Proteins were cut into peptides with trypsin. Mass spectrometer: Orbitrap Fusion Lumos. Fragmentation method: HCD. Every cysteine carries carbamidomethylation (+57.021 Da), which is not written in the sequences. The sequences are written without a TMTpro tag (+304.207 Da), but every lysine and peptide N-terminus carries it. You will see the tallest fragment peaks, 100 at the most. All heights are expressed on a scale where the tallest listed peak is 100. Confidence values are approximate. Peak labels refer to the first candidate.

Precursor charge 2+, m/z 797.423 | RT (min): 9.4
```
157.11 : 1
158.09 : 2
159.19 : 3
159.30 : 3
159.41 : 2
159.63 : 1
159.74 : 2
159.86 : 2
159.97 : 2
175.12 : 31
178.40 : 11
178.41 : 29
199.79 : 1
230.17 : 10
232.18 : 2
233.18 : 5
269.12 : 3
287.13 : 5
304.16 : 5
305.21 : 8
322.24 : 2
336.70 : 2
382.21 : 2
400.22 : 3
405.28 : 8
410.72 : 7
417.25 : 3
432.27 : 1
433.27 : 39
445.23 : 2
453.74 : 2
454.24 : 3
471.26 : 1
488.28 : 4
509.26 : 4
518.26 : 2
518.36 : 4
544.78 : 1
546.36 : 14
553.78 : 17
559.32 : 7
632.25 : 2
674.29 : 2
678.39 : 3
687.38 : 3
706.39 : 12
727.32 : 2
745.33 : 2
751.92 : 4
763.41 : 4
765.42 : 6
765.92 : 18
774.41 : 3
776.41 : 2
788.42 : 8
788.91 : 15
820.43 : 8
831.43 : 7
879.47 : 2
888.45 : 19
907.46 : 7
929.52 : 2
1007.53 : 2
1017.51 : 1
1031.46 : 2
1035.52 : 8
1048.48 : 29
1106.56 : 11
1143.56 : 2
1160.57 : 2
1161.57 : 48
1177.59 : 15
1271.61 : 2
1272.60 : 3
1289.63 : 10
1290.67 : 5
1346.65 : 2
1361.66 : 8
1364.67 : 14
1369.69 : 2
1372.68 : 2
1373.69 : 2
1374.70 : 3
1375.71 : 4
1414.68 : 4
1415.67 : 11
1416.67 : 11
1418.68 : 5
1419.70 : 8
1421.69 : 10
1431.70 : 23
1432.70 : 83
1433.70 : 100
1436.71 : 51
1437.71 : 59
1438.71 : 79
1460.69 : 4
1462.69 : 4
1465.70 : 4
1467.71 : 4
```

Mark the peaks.
y1+ 175.12; y2+ 304.16; y3+ 417.25; y4+ 488.28; y5+ 559.32; y6+ 687.38; y7+ 774.41; y8+ 831.43; y9+ 888.45; y10+ 1048.48; y11+ 1161.57; b1+ 433.27; b2+ 546.36; b3+ 706.39; b4+ 763.41; b5+ 820.43; b6+ 907.46; b7+ 1035.52; b8+ 1106.56; b9+ 1177.59; b10+ 1290.67; y1-H2O+ 157.11; y1-NH3+ 158.09; y2-NH3+ 287.13; y3-NH3+ 400.22; y4-NH3+ 471.26; y10-NH3+ 1031.46; y11-H2O+ 1143.56; b7-H2O+ 1017.51; b9-NH3+ 1160.57; a1+ 405.28; a2+ 518.36; a3+ 678.39; a6+ 879.47; a7+ 1007.53; prec-H2O++ 788.42; prec-NH3++ 788.91; intact tag 305.21

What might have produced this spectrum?
QLCGGSQAAIER
Confidence: 99%

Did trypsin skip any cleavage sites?
Zero.